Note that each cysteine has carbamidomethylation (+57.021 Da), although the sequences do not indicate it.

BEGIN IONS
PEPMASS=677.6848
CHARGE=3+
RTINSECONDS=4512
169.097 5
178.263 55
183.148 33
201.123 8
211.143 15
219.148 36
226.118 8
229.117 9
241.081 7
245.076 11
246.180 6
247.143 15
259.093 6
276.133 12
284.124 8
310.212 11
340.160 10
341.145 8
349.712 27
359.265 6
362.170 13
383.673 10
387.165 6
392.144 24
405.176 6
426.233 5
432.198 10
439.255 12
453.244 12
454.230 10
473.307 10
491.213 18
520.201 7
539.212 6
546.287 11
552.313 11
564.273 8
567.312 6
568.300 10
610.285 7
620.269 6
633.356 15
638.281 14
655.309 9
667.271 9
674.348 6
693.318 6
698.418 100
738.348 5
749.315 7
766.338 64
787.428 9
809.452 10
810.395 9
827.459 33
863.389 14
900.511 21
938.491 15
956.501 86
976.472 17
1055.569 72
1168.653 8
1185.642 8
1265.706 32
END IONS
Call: VFDEFQPLVEEPQNLVK - 99%
Mods: none | Cleavages seen: 13 of 16 | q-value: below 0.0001 | Protein: Albumin (ALB, A0A096MVE5) | Position in protein: 397-413
What each peak is:
183.15: int. PL-CO
201.12: int. VE-CO
211.14: int. PL
219.15: a2
226.12: int. QP
229.12: int. VE
241.08: int. EE-H2O
245.08: int. DE
246.18: y2
247.14: b2
259.09: int. EE
276.13: int. FQ
310.21: int. PLV
340.16: int. PQN
349.71: y6++
359.27: y3
362.17: b3
387.17: int. EFQ-H2O
392.14: int. FDE
405.18: int. EFQ
439.26: int. PLVE
453.24: int. PQNL
473.31: y4
491.21: b4
520.20: int. DEFQ
539.21: int. FDEF
552.31: int. PQNLV
568.30: int. PLVEE
610.29: a5
620.27: b5-H2O
633.36: y11++
638.28: b5
698.42: y6
738.35: a6
749.32: b6-NH3
766.34: b6
809.45: y7-H2O
827.46: y7
863.39: b7
938.49: y8-H2O
956.50: y8
976.47: b8
1055.57: y9
1168.65: y10
1265.71: y11

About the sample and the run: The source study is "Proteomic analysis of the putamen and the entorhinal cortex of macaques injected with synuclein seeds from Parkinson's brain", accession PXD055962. Recorded for this sample: organism: Papio (baboon). Proteolysis: trypsin. Instrument: Orbitrap Fusion Lumos; fragmentation: HCD.